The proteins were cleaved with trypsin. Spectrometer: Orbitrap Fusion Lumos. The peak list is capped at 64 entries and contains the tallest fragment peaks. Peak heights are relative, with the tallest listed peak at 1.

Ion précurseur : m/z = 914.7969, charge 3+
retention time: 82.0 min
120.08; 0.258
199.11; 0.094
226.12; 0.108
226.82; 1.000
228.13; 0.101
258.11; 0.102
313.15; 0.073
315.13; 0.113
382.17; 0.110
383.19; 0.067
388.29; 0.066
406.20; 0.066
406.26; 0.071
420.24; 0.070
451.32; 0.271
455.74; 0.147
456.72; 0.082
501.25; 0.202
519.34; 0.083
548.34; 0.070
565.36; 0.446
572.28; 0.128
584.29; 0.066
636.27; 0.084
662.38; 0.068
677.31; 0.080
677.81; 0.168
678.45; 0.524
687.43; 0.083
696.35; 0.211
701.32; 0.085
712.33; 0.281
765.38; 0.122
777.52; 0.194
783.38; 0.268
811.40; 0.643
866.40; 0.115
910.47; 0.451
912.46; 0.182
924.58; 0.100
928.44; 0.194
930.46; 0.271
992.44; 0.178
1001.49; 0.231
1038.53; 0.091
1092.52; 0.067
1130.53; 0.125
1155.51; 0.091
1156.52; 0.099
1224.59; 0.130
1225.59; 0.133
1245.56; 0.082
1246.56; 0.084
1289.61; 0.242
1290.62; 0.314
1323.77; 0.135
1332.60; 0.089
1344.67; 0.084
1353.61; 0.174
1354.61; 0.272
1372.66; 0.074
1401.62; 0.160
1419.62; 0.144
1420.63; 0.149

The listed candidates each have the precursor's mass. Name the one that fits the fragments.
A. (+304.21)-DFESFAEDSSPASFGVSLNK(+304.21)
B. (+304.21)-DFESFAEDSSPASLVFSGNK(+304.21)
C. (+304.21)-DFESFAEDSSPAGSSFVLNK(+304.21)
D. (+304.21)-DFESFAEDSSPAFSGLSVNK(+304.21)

C
Match counts for b and y ions: 14 for A, 13 for B, 16 for C and 13 for D.

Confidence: 0.99
Peak identities: immonium F = 120.08 | internal PAG = 226.12 | internal SPAG = 313.15 | b1+ = 420.24 | y1+ = 451.32 | y2-NH3+ = 548.34 | y2+ = 565.36 | y10++ = 662.38 | y3+ = 678.45 | b3+ = 696.35 | b4-H2O+ = 765.38 | y4+ = 777.52 | b4+ = 783.38 | y5+ = 924.58 | b5+ = 930.46 | b6+ = 1001.49 | b7+ = 1130.53 | b8+ = 1245.56 | b8+ 13C = 1246.56 | y10+ = 1323.77 | b9+ = 1332.60 | b10-H2O+ = 1401.62 | b10+ = 1419.62 | b10+ 13C = 1420.63